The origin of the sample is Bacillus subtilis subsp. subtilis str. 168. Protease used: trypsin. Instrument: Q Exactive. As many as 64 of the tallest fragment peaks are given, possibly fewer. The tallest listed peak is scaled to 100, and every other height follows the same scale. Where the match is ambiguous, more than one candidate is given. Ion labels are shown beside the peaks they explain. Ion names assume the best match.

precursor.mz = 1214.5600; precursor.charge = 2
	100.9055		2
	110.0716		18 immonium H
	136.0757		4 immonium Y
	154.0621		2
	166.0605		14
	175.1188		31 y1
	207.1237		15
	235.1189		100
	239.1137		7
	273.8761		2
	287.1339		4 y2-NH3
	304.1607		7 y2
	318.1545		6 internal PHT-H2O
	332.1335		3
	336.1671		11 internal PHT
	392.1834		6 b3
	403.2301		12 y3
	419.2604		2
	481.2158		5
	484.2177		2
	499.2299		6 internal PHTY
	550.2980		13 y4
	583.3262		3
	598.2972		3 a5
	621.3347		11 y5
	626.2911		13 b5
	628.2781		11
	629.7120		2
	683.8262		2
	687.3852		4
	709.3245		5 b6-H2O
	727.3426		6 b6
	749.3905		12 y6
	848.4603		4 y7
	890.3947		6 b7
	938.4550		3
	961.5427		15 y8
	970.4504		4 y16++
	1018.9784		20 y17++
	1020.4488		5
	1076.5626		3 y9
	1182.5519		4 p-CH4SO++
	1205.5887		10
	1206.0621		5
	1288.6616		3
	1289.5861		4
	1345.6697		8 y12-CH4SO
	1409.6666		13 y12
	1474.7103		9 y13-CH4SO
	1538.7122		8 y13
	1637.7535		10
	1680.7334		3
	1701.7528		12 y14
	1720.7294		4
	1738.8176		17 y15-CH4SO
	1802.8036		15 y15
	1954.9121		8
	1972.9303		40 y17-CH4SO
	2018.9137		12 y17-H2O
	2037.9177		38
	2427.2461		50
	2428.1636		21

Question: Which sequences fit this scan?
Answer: IYDPHTYEGM[+15.9949]EDLVQAFVER
Posterior probability: 99%

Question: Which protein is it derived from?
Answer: Phosphate acetyltransferase (pta, P39646), residues 69 to 88.